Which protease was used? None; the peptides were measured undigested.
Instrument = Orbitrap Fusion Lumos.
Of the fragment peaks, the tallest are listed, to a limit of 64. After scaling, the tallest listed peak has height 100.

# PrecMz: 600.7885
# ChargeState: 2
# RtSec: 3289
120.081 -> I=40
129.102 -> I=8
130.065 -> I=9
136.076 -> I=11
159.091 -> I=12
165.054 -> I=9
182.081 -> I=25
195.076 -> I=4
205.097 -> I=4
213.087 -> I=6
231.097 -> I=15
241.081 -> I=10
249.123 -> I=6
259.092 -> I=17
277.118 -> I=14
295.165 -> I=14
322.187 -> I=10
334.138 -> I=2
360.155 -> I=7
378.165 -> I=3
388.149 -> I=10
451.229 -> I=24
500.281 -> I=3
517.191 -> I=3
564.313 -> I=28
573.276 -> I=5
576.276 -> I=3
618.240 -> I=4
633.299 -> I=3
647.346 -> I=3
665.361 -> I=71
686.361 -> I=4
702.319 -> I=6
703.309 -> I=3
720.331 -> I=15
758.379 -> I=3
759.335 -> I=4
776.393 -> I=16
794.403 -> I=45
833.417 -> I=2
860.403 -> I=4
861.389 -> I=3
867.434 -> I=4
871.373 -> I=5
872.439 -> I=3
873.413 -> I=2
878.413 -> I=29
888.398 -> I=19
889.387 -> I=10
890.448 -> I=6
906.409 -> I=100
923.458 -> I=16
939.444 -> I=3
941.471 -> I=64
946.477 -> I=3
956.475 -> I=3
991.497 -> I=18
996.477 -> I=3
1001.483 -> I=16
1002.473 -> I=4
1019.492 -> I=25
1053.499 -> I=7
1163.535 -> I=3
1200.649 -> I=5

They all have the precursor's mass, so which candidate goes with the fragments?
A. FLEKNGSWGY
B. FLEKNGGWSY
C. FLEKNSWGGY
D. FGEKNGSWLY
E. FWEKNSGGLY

It is D, FGEKNGSWLY. For the b and y ions, the match counts are 4 for A, 3 for B, 3 for C, 12 for D and 6 for E.

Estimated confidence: very high, 99%
What each peak is: 906.409 b8; 120.081 imm. F; 878.413 a8; 182.081 y1; 1019.492 b9; 888.398 b8-H2O; 991.497 a9; 1001.483 b9-H2O; 720.331 b7; 295.165 y2; 159.091 imm. W; 136.076 imm. Y; 889.387 b8-NH3; 1053.499 y9; 702.319 b7-H2O; 1002.473 b9-NH3; 205.097 b2; 867.434 y7; 996.477 y8; 703.309 b7-NH3; 633.299 b6; 576.276 b5; 334.138 b3
Likely also present: EEFETIERF (2+, m/z 600.28): 259.092 b2; 322.187 y2; 451.229 y3; 564.313 y4; 665.361 y5; 794.403 y6; 941.471 y7